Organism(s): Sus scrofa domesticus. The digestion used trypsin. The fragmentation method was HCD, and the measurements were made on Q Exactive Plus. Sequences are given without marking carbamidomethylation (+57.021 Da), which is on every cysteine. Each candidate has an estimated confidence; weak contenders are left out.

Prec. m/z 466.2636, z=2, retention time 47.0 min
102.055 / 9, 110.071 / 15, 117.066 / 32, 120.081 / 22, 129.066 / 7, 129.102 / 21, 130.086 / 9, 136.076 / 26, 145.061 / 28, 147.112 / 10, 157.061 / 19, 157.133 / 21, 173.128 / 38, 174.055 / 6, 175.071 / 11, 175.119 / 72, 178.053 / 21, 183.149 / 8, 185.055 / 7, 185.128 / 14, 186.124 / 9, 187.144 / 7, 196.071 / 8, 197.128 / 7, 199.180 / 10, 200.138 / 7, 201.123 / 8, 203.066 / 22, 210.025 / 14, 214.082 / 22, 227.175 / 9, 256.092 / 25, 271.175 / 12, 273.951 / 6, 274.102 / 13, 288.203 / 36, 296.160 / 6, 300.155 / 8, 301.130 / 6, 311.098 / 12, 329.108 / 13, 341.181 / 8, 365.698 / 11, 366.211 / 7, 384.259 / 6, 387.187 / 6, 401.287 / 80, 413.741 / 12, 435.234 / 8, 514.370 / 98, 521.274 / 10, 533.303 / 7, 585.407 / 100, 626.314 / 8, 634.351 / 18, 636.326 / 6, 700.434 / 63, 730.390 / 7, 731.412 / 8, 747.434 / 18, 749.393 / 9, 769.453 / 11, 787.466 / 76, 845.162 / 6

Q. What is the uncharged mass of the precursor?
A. 930.513 Da. Working: subtract the proton mass 1.00728 from the m/z, then multiply by 2.

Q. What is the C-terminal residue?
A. It is arginine (R).

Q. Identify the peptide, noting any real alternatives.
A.
1) GSSDALLLR (0.99)

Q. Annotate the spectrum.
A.
ion	m/z
a2	117.07
b2	145.06
int(SS-H2O)	157.06
int(AL-CO)	157.13
int(SS)	175.07
y1	175.12
int(SD-H2O)	185.06
int(AL)	185.13
int(LL-CO)	199.18
int(SD)	203.07
b3-H2O	214.08
int(LL)	227.18
int(SDA-H2O)	256.09
y2-NH3	271.18
int(SDA)	274.10
y2	288.20
int(DAL)	300.16
b4-H2O	329.11
y3-NH3	384.26
int(SDAL)	387.19
y3	401.29
y4	514.37
y5	585.41
b7-H2O	626.31
y6	700.43
y7-H2O	769.45
y7	787.47